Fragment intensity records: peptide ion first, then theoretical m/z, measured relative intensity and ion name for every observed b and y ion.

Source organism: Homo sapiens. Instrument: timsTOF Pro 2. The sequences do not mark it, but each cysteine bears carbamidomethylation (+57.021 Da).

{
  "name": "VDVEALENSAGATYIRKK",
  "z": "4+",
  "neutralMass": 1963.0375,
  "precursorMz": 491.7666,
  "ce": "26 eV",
  "moz": [314.171, 431.309, 440.274, 443.214, 468.785, 504.303, 514.251, 544.393, 547.819, 604.841, 627.335, 669.362, 707.456, 725.904, 808.504, 825.944, 879.541, 936.562],
  "ab": [663, 801, 633, 686, 961, 999, 359, 587, 701, 961, 557, 694, 640, 488, 595, 618, 656, 900],
  "label": ["b3", "y3", "y7(2+)", "b4", "y8(2+)", "y9(2+)", "b5", "y4", "y10(2+)", "y11(2+)", "b6", "y12(2+)", "y5", "y13(2+)", "y6", "y15(2+)", "y7", "y8"]
}

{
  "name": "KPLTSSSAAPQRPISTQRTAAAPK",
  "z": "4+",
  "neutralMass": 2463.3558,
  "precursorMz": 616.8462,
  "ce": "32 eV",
  "moz": [226.155, 229.142, 244.166, 315.203, 339.239, 440.287, 527.319, 558.325, 612.838, 614.351, 620.854, 701.383, 714.426, 717.907, 761.423, 762.934, 772.420, 811.460, 811.947, 842.484, 843.457, 846.979, 875.976, 882.497, 926.013, 943.532, 969.529, 1004.550, 1013.045, 1030.564, 1063.569, 1068.568, 1075.587, 1120.111, 1143.648, 1240.701],
  "ab": [208, 151, 876, 520, 366, 306, 243, 302, 999, 366, 739, 366, 352, 81, 331, 186, 310, 595, 317, 373, 292, 401, 440, 520, 619, 35, 362, 274, 647, 109, 496, 443, 179, 595, 127, 190],
  "label": ["b2", "y5(2+)", "y2", "y3", "b3", "b4", "b5", "y6", "b12(2+)", "b6", "y12(2+)", "b7", "y7", "b14(2+)", "b15(2+)", "y14(2+)", "b8", "y15(2+)", "b16(2+)", "y8", "b9", "y16(2+)", "b17(2+)", "y17(2+)", "y18(2+)", "y9", "y19(2+)", "b19(2+)", "y20(2+)", "y10", "y21(2+)", "b11", "b21(2+)", "y22(2+)", "y11", "y12"]
}

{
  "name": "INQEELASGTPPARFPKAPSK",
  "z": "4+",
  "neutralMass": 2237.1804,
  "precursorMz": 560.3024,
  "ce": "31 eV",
  "moz": [331.198, 356.193, 402.235, 485.235, 530.330, 549.825, 598.351, 614.278, 627.382, 648.875, 677.385, 720.902, 727.362, 756.420, 774.451, 798.399, 812.962, 877.483, 942.005, 954.502, 1001.589, 1098.642, 1195.695, 1511.833],
  "ab": [738, 443, 453, 537, 438, 576, 999, 591, 537, 561, 526, 640, 320, 782, 409, 664, 610, 458, 404, 537, 217, 655, 172, 320],
  "label": ["y3", "b3", "y4", "b4", "y5", "y10(2+)", "y11(2+)", "b5", "y6", "y12(2+)", "y13(2+)", "y14(2+)", "b6", "y15(2+)", "y7", "b7", "y16(2+)", "y17(2+)", "y18(2+)", "b18(2+)", "y9", "y10", "y11", "y15"]
}

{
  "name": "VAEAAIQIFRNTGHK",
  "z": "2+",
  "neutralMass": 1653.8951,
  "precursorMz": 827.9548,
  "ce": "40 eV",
  "moz": [556.284, 712.385, 796.456, 972.537, 1100.596, 1284.717, 1314.716],
  "ab": [999, 944, 917, 407, 517, 544, 599],
  "label": ["y5", "y6", "b8", "y8", "y9", "y11", "b12"]
}

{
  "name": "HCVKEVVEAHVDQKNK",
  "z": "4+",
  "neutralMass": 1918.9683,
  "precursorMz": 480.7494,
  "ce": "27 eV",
  "moz": [298.097, 366.206, 397.165, 434.735, 470.254, 491.245, 517.309, 526.763, 534.775, 584.309, 632.336, 654.303, 698.365, 731.405, 766.370, 852.440, 868.464, 939.501, 1052.519],
  "ab": [624, 999, 595, 755, 511, 500, 701, 666, 892, 850, 416, 458, 666, 523, 719, 387, 256, 482, 464],
  "label": ["b2", "y6(2+)", "b3", "y7(2+)", "y8(2+)", "b8(2+)", "y4", "b9(2+)", "y9(2+)", "y10(2+)", "y5", "b5", "y12(2+)", "y6", "b13(2+)", "b7", "y7", "y8", "b9"]
}

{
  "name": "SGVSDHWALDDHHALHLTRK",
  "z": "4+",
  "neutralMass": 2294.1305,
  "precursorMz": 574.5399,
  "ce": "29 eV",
  "moz": [244.129, 331.161, 384.248, 404.262, 420.685, 488.296, 517.346, 556.825, 583.247, 614.339, 654.405, 671.852, 728.394, 729.313, 763.913, 764.832, 767.489, 769.326, 821.374, 838.526, 840.363, 856.953, 889.903, 975.585, 1026.512, 1068.474, 1183.501],
  "ab": [865, 536, 639, 542, 518, 573, 798, 652, 426, 597, 378, 530, 609, 688, 920, 737, 347, 372, 530, 341, 457, 999, 634, 360, 664, 475, 311],
  "label": ["b3", "b4", "y6(2+)", "y3", "b8(2+)", "y8(2+)", "y4", "y9(2+)", "b6", "y10(2+)", "y5", "y11(2+)", "y12(2+)", "b13(2+)", "y13(2+)", "b14(2+)", "y6", "b7", "b15(2+)", "y7", "b8", "y14(2+)", "b16(2+)", "y8", "y17(2+)", "b10", "b11"]
}